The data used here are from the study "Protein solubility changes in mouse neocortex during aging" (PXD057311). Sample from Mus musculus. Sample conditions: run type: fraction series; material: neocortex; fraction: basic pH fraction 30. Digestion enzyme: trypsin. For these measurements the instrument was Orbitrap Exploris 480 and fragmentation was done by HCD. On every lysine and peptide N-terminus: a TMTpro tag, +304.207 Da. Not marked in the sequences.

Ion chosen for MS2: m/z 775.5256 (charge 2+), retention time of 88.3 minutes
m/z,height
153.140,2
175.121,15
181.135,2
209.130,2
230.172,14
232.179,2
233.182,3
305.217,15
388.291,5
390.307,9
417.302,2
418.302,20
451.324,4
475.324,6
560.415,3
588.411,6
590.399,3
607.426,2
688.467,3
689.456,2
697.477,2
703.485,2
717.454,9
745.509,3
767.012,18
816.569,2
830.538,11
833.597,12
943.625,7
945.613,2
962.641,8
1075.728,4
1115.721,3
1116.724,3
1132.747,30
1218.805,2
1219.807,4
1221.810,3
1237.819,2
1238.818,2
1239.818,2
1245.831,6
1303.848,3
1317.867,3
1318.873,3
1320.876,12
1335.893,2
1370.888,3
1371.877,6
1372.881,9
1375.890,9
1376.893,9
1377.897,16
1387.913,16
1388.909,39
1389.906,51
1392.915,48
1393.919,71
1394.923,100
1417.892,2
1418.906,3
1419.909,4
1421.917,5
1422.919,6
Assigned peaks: 175.121 is y1, 607.426 is y2, 833.597 is y4, 417.302 is y4++, 962.641 is y5, 1075.728 is y6, 1132.747 is y7, 418.302 is b1, 475.324 is b2, 588.411 is b3, 717.454 is b4, 830.538 is b5, 943.625 is b6, 688.467 is b7++, 590.399 is y2-NH3, 703.485 is y3-NH3, 816.569 is y4-NH3, 945.613 is y5-NH3, 1115.721 is y7-NH3, 390.307 is a1, 560.415 is a3, 689.456 is a4, 767.012 is p-NH3++, 305.217 is intact tag, 1116.724 is y7-NH3 13C
Candidate peptides: {"IGIEIIKR": 0.99}
PTMs: only the fixed ones | Chemical formula: C59[13C]14H130N14[15N]4O17 | Monoisotopic mass: 1549.0212 Da | Precursor error: +9.9 ppm | Matched intensity: 29% | Bond coverage: 7 of 7 | Species: Mus musculus | Order not shown by the fragments: none